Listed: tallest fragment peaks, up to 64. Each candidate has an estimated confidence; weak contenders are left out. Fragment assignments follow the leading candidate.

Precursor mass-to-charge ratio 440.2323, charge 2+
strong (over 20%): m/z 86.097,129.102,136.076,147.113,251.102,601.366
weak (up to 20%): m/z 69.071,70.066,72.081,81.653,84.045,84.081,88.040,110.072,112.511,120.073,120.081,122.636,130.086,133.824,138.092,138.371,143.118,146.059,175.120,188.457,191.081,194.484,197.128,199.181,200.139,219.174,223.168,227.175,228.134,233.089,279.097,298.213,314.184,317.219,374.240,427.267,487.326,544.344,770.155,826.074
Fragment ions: 147.11 y(1) +K, 317.22 y(3) +GL, 374.24 y(4) +G, 487.33 y(5) +I, 544.34 y(6) +G, 601.37 y(7) +G, 279.10 b(2) +DY, 129.10 y(1)-H2O, 130.09 y(1)-NH3, 88.04 a(1), 251.10 a(2), 228.13 internal GGI, 84.08 Imm-K-NH3, 86.10 Imm-L/I, 136.08 Imm-Y
Putative peptide: DYGGIGGLK
Estimated confidence: 99%
Mods: none | Formula: C39H62N10O13 | Monoisotopic mass: 878.4498 Da | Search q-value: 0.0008 | Neutral mass: 878.450 Da

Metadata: The sample comes from Flavobacterium johnsoniae. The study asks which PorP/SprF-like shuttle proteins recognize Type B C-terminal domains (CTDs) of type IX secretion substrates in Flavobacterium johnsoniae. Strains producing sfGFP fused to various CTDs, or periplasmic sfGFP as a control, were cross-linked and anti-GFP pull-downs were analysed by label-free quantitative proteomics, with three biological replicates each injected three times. Recorded for this sample: strain: CJ1827 (streptomycin-resistant derivative of ATCC 17061); material: cell lysate; medium: Casitone Yeast Extract (CYE); extract: anti-GFP co-immunoprecipitation after DSSO cross-linking. The sample was digested using trypsin. Tandem mass spectra were obtained on Q Exactive Plus. Peaks come from MaxQuant's processed lists, in which most multiply charged fragments are given as 1+.